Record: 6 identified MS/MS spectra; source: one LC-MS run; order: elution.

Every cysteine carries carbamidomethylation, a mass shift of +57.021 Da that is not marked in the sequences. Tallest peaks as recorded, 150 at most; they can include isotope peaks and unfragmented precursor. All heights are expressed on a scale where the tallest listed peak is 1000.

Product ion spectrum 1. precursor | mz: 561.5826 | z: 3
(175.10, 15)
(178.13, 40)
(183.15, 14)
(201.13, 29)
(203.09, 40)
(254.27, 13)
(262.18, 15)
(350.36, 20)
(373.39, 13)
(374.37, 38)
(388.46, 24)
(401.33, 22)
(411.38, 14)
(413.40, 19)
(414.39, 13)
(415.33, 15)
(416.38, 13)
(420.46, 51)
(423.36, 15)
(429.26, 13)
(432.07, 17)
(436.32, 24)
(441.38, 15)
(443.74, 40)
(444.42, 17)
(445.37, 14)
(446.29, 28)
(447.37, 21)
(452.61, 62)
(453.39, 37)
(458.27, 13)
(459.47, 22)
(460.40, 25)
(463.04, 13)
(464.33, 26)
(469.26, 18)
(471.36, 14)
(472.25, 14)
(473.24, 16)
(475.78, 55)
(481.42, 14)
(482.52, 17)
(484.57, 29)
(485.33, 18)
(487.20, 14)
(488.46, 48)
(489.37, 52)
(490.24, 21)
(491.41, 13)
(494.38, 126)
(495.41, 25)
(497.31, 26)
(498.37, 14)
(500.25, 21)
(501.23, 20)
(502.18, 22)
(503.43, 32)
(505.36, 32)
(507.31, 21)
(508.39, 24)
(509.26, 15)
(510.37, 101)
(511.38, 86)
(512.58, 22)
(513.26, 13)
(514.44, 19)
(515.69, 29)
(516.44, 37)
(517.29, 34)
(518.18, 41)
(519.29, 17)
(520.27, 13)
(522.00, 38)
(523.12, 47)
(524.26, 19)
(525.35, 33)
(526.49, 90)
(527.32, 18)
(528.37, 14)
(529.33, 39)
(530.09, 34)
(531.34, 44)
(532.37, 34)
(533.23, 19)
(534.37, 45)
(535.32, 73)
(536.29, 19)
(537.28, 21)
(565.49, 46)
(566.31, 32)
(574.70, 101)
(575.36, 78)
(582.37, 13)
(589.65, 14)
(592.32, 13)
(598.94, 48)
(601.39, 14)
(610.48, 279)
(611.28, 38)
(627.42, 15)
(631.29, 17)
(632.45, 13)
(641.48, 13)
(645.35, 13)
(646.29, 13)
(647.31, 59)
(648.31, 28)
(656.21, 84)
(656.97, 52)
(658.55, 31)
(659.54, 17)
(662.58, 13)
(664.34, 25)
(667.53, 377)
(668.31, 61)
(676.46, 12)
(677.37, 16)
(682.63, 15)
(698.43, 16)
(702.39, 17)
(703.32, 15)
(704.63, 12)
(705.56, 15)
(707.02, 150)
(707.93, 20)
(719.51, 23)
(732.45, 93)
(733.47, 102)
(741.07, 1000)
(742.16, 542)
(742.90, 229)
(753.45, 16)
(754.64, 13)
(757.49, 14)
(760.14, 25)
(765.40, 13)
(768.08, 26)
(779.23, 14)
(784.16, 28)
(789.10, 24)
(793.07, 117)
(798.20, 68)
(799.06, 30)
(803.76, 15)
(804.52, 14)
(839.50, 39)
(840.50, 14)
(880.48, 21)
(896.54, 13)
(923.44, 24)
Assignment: SDFNAEDEKSWQAR (prob. 0.99)
Matched peaks: y9++ at 574.70, y10++ +A at 610.48, y11++ +N at 667.53, y12++ +F at 741.07, y12+++ at 494.38, b2+ +SD at 203.09, b5+ +FNA at 535.32, b6+ +E at 664.34, b5+ isotope at 536.29

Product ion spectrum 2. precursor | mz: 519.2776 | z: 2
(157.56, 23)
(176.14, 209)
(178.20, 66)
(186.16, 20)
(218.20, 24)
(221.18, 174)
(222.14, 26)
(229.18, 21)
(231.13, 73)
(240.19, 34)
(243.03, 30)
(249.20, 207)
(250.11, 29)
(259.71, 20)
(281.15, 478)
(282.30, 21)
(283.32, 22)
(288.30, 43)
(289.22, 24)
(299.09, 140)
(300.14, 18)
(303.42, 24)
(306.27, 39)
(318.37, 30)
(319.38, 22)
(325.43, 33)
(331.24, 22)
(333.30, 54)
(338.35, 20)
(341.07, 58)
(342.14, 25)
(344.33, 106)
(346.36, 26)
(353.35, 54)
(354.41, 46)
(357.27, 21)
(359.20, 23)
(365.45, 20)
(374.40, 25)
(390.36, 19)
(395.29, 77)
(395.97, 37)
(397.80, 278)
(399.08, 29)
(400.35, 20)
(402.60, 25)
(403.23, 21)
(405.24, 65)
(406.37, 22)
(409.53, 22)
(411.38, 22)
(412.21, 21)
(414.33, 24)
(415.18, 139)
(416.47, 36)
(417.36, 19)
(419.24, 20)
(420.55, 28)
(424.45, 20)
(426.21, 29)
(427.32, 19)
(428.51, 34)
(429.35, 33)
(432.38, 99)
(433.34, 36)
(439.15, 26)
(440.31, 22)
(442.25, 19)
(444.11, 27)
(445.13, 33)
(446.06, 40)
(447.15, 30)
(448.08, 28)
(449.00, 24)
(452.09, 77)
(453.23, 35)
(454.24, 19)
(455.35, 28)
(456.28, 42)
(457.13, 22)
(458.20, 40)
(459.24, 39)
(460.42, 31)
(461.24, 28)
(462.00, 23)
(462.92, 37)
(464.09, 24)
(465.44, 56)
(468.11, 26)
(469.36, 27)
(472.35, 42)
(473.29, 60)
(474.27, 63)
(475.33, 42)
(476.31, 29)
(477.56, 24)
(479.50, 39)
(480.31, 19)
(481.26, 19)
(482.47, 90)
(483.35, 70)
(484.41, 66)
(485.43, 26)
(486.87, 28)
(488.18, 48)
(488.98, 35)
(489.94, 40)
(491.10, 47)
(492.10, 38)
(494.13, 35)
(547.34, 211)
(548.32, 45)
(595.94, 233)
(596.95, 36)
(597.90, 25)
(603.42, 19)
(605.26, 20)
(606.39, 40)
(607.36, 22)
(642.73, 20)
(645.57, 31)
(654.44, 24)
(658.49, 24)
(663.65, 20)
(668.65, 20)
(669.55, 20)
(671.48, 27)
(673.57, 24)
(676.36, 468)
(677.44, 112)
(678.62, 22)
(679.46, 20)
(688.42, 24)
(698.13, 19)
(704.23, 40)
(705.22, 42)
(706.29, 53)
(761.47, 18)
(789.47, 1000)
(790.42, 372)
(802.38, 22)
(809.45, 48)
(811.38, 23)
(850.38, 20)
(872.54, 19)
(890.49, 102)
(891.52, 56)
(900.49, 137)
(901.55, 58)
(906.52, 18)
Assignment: FTLEDTLAK (prob. 0.99)
Matched peaks: y2+ +AK at 218.20, y3+ +L at 331.24, y4+ +T at 432.38, y5+ +D at 547.34, y6+ +E at 676.36, y7+ +L at 789.47, y8+ +T at 890.49, b2+ +FT at 249.20, b5+ +LED at 606.39, y4-H2O+ at 414.33, b2-H2O+ at 231.13, b3-H2O+ at 344.33, b4-H2O+ at 473.29, b7-H2O+ at 802.38, a2+ at 221.18, y4+ isotope at 433.34, y5+ isotope at 548.32, y6+ isotope at 677.44, y7+ isotope at 790.42

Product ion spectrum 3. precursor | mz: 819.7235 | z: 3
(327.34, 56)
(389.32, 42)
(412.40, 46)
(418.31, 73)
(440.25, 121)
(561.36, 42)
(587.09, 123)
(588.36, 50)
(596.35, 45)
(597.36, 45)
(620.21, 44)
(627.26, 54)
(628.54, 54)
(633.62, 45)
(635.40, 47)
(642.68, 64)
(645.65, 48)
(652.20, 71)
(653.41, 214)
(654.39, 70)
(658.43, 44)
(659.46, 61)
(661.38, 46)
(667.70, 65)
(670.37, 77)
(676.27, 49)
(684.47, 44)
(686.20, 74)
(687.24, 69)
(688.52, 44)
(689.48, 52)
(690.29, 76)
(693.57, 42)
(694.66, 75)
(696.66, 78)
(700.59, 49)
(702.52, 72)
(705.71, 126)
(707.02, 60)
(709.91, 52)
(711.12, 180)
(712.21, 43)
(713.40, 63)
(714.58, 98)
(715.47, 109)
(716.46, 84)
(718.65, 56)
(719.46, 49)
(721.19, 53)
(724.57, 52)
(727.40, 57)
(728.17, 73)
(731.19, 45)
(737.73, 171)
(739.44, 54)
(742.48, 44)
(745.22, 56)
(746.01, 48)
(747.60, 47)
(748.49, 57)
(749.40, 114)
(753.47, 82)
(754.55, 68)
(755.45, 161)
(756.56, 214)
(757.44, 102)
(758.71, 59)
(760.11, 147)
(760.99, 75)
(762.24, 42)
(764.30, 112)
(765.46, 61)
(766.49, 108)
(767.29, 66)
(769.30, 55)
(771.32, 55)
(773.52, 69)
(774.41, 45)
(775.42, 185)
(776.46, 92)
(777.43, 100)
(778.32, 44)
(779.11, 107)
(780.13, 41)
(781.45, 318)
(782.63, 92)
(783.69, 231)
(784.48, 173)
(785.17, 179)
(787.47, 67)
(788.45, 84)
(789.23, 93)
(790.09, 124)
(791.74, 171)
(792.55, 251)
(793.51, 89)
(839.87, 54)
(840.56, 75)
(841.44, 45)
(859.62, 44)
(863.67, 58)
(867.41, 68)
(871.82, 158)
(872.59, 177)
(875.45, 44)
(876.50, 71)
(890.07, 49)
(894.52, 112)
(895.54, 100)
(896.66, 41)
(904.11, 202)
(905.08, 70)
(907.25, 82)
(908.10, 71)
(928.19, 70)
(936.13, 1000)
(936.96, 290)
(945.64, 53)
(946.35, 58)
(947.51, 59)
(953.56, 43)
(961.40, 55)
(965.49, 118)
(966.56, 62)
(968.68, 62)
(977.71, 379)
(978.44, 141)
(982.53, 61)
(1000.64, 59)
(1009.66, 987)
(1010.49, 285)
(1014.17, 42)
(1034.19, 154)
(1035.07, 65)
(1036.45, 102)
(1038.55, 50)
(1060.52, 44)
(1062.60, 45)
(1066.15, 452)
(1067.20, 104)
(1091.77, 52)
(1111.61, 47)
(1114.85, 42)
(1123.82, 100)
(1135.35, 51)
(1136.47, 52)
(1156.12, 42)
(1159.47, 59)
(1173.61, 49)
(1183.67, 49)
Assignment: DPNLM(+15.99)GACAGGLTM(+15.99)AALQGHLQAK (prob. 0.99)
Matched peaks: y5+ at 596.35, y6+ +G at 653.41, y7+ +Q at 781.45, y8+ +L at 894.52, y9+ +A at 965.49, y10+ +A at 1036.45, y11+ +M(+15.99) at 1183.67, y15++ at 756.56, y17++ +CA at 871.82, y19++ +GA at 936.13, y20++ +M(+15.99) at 1009.66, y21++ +L at 1066.15, b4+ at 440.25, b7+ +M(+15.99)GA at 715.47, b9+ +CA at 946.35, b5+ or b12++ at 587.09, y21+++ or b14++ at 711.12, y6+ isotope at 654.39, y9+ isotope at 966.56

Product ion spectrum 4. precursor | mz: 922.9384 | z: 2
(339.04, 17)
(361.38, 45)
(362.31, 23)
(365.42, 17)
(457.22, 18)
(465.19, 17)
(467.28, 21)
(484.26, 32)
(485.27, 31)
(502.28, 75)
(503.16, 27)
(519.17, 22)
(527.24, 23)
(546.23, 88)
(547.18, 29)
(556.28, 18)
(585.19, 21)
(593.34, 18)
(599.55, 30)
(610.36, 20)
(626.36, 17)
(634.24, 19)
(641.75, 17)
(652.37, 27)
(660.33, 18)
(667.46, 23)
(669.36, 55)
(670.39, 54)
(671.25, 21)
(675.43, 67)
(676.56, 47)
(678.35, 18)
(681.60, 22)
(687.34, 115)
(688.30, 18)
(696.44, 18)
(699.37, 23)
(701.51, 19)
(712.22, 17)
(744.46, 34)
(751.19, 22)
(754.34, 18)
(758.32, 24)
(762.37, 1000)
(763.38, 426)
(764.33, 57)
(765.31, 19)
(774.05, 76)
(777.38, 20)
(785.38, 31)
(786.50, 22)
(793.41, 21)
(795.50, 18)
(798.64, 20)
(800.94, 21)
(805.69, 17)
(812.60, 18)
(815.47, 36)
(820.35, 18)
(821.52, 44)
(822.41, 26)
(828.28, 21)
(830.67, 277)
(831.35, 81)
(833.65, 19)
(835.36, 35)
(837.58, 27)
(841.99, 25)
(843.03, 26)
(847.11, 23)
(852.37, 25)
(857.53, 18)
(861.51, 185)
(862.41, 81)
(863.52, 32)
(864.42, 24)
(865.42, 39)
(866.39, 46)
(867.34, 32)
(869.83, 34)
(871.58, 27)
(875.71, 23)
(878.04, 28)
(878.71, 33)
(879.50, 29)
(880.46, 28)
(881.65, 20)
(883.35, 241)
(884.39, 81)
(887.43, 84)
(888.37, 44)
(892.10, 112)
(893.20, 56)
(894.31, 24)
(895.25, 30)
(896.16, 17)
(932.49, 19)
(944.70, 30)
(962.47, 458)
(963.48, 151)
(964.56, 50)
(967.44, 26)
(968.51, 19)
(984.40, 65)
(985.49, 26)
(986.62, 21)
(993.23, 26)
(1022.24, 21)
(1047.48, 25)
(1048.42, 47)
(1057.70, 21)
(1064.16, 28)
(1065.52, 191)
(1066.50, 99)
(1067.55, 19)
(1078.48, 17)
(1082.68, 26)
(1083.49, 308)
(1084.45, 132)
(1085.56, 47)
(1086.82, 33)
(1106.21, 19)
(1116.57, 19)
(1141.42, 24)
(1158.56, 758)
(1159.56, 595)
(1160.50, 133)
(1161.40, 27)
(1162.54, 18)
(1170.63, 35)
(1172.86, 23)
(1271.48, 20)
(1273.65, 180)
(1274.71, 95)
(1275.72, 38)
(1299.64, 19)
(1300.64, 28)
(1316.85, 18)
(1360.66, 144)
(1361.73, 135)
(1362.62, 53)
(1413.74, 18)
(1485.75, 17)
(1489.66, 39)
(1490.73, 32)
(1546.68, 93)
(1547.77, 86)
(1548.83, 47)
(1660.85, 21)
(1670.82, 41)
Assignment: GQIGESDPVTVSENAWR (prob. 0.99)
Matched peaks: y4+ at 546.23, y5+ +E at 675.43, y6+ +S at 762.37, y7+ +V at 861.51, y8+ +T at 962.47, y10+ +PV at 1158.56, y11+ +D at 1273.65, y12+ +S at 1360.66, y13+ +E at 1489.66, y14+ +G at 1546.68, y15++ +I at 830.67, b5+ at 485.27, b7+ +SD at 687.34, b9+ +PV at 883.35, b10+ +T at 984.40, b11+ +V at 1083.49, b12+ +S at 1170.63, b13+ +E at 1299.64, b16+ +NAW at 1670.82, b5-H2O+ at 467.28, b7-H2O+ at 669.36, b9-H2O+ at 865.42, b9-NH3+ at 866.39, b10-NH3+ at 967.44, b11-H2O+ at 1065.52, y4+ isotope at 547.18, b7+ isotope at 688.30, y6+ isotope at 763.38, y7+ isotope at 862.41, b9-NH3+ isotope at 867.34, b9+ isotope at 884.39, y8+ isotope at 963.48, b10-NH3+ isotope at 968.51, b10+ isotope at 985.49, b11+ isotope at 1084.45, y10+ isotope at 1159.56, y11+ isotope at 1274.71, y12+ isotope at 1361.73, y13+ isotope at 1490.73, y14+ isotope at 1547.77

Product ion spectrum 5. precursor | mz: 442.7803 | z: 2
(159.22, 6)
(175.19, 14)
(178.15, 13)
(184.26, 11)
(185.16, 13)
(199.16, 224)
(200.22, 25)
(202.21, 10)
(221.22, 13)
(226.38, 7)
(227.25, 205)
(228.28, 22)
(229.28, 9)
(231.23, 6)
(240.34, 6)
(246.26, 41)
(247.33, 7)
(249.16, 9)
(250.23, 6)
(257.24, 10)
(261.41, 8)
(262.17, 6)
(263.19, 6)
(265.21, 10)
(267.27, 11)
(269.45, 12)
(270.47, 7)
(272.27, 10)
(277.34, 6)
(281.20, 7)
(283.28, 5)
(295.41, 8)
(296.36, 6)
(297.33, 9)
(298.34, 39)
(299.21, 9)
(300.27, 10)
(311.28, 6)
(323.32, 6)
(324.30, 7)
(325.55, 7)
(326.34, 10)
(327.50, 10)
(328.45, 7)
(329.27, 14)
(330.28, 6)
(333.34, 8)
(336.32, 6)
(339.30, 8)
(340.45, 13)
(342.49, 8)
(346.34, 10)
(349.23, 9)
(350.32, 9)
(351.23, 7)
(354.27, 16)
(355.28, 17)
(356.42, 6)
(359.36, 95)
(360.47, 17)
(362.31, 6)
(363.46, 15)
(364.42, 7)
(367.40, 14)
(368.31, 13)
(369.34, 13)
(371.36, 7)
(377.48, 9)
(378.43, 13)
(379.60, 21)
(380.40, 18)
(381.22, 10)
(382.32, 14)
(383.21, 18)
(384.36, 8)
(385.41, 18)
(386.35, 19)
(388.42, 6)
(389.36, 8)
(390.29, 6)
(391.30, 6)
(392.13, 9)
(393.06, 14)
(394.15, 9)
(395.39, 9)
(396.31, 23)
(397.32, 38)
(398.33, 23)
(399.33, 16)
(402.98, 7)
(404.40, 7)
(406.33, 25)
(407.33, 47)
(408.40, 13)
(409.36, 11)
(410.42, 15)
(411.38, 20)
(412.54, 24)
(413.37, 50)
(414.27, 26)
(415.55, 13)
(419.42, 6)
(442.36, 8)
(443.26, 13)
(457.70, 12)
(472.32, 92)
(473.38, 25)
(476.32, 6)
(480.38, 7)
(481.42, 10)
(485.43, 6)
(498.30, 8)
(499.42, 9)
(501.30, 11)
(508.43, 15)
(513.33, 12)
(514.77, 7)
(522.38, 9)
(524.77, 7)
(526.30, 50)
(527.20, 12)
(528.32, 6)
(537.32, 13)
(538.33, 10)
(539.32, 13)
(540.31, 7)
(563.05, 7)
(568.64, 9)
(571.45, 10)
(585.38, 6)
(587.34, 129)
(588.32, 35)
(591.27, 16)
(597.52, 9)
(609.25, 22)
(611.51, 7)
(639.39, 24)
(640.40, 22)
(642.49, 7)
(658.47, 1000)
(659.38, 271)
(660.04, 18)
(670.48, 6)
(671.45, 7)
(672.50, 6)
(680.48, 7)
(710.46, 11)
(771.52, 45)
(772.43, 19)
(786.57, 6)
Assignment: LLADLIAR (prob. 0.99)
Matched peaks: y2+ +AR at 246.26, y3+ +I at 359.36, y4+ +L at 472.32, y5+ +D at 587.34, y6+ +A at 658.47, y7+ +L at 771.52, b2+ +LL at 227.25, b3+ +A at 298.34, b4+ +D at 413.37, b5+ +L at 526.30, b6+ +I at 639.39, a2+ at 199.16, y3+ isotope at 360.47, y4+ isotope at 473.38, b5+ isotope at 527.20, y5+ isotope at 588.32, y6+ isotope at 659.38, y7+ isotope at 772.43

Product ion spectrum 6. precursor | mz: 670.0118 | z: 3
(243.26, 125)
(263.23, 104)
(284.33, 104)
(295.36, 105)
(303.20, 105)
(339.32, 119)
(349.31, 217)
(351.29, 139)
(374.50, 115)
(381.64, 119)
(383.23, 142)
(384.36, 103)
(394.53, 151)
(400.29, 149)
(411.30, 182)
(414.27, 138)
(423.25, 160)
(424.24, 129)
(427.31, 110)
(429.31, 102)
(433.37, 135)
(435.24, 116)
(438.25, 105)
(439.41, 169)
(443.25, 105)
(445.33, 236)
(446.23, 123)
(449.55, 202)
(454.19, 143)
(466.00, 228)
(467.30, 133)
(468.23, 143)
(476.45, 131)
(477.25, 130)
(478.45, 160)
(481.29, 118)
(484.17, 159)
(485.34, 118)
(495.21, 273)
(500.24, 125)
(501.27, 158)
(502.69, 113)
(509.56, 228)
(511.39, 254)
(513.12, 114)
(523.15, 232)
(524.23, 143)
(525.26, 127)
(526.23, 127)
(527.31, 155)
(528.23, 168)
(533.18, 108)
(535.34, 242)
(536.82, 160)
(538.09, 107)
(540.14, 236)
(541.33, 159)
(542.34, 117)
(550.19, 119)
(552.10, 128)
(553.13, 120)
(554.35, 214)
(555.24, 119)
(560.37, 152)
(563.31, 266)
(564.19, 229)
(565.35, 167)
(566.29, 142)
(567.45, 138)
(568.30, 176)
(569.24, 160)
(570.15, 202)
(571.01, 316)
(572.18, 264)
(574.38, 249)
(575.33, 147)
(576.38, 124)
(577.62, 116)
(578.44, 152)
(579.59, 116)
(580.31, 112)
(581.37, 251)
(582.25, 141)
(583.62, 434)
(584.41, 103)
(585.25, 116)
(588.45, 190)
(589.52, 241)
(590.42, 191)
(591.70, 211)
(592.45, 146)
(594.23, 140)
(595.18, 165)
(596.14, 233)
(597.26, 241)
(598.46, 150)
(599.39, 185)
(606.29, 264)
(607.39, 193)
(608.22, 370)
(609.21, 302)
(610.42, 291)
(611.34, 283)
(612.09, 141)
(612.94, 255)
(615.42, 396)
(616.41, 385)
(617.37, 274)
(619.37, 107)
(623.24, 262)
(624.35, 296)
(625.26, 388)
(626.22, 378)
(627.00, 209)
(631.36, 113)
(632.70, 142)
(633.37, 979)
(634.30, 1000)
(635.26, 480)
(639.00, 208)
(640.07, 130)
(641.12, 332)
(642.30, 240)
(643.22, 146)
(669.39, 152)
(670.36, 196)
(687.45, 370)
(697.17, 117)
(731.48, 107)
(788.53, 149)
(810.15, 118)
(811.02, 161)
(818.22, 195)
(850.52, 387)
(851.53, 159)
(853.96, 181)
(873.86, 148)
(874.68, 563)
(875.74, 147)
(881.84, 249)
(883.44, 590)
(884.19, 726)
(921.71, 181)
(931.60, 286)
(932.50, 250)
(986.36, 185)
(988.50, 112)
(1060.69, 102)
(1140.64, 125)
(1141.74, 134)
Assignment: IEPFDEAALTAYLEAAGVK (prob. 0.90)
Matched peaks: y3+ +GVK at 303.20, y5+ +AA at 445.33, y6+ +E at 574.38, y7+ +L at 687.45, y8+ +Y at 850.52, y11++ +LTA at 568.30, y17++ at 883.44, b2+ +IE at 243.26, b18++ at 931.60, b11-H2O++ at 571.01, y8+ isotope at 851.53

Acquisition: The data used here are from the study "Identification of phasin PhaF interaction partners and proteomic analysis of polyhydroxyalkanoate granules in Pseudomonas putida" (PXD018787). The sample is from Pseudomonas putida KT2440. The study identifies proteins interacting with the PHA granule phasin PhaF in Pseudomonas putida KT2440 by His6-PhaF pull-down compared with no-bait controls on Ni-Sepharose. Separately, the PHA granule-associated proteome was determined using granules isolated by glycerol or sucrose gradient methods from cells grown under nitrogen-limited, PHA-accumulating conditions. Enzyme used for proteolysis: trypsin. Instrument = LTQ Orbitrap Velos; fragmentation = CID. MS2 resolution: low (0.5 m/z tolerance).